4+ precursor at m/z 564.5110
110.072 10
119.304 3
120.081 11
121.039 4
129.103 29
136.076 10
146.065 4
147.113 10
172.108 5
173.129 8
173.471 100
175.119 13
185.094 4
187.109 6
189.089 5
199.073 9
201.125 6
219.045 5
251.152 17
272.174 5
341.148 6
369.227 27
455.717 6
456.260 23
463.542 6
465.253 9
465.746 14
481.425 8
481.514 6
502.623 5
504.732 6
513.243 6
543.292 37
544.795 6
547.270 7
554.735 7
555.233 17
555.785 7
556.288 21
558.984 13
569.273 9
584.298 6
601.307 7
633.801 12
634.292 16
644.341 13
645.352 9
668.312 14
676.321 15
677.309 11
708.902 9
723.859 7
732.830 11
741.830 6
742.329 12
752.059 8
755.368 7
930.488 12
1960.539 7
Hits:
1) LHDFLAHSSEESEETSSPPR [high, 99%]
Modifications: none
Formula: C95H143N27O37
Theoretical neutral mass: 2254.0138 Da
Precursor mass error: +0.5 ppm
Explained intensity: 34%
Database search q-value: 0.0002
Source protein: Transcriptional regulator ATRX (ATRX, P46100)
Taxon: Homo sapiens
Residues the ladder does not order: L1-H2, D3-F4, L5-E10
Assignments:
mz,ion
110.07,imm H
120.08,imm F
175.12,y1
251.15,b2
272.17,y2
369.23,y3
456.26,y4
513.24,b4
543.29,y5
569.27,b10^2+
633.80,b11^2+
644.34,y6
668.31,b12-H2O^2+
677.31,b12^2+
732.83,b13-H2O^2+
741.83,b13^2+
755.37,y7-H2O

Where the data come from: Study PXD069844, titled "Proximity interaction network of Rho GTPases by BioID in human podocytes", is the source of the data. The sample originates from Homo sapiens. The peptides result from digestion with trypsin. The instrument was Orbitrap Fusion.